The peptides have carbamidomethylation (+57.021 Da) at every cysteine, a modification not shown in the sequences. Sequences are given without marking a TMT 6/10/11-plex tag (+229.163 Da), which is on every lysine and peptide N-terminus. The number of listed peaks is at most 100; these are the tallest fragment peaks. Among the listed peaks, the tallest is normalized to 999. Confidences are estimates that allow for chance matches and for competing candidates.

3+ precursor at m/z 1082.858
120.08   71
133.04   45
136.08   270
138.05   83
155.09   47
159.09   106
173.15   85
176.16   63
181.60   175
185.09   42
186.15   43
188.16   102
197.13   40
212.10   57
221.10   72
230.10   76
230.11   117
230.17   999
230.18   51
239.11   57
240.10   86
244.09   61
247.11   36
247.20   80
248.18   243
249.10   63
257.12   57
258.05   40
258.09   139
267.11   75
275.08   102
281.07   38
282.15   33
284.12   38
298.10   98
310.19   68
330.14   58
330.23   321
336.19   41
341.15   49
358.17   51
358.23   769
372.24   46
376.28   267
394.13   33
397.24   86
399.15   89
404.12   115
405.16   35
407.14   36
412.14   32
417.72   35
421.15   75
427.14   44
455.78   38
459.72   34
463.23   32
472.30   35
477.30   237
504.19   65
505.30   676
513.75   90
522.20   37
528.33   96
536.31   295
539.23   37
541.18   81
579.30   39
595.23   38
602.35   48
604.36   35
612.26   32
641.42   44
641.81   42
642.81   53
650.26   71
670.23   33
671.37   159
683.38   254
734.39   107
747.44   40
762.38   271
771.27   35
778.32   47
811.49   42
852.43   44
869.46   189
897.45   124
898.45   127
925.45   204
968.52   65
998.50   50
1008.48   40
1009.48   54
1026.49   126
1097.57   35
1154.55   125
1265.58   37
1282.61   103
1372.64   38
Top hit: QFPCYTQQILTEHCNEVWFCK
Posterior probability: 99%
Could also be: none
Modified residues: only the fixed ones; Cleavages seen: 14 of 20; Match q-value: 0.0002; Taxon: Rattus norvegicus; Precursor neutral mass: 3245.552 Da
Fragment ions: 120.08 is F immonium | 133.04 is C(cam) immonium | 136.08 is Y immonium | 159.09 is W immonium | 212.10 is internal TQ-H2O | 230.10 is internal PC-CO | 230.11 is internal TQ | 230.17 is intact tag | 239.11 is internal EH-CO | 244.09 is internal NE | 249.10 is internal EH-H2O | 257.12 is internal QQ | 258.09 is internal PC | 267.11 is internal EH | 275.08 is internal CN | 298.10 is internal HC | 330.23 is a1 | 358.17 is internal TQQ | 358.23 is b1 | 376.28 is y1 | 404.12 is internal CNE | 405.16 is internal FPC | 412.14 is internal HCN | 421.15 is internal PCY | 427.14 is internal EHC | 477.30 is a2 | 505.30 is b2 | 522.20 is internal PCYT | 536.31 is y2 | 541.18 is internal EHCN | 602.35 is b3 | 650.26 is internal PCYTQ | 683.38 is y3 | 734.39 is a4 | 762.38 is b4 | 778.32 is internal PCYTQQ | 852.43 is y4-NH3 | 869.46 is y4 | 897.45 is a5 | 898.45 is a5 M+1 | 925.45 is b5 | 968.52 is y5 | 998.50 is a6 | 1008.48 is b6-H2O | 1026.49 is b6 | 1097.57 is y6 | 1154.55 is b7 | 1265.58 is b8-NH3 | 1282.61 is b8

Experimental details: Sampled organism(s): Rattus norvegicus. Sample details: material: whole brain. The digesting enzyme was trypsin. Spectra from Orbitrap Fusion, fragmentation method HCD.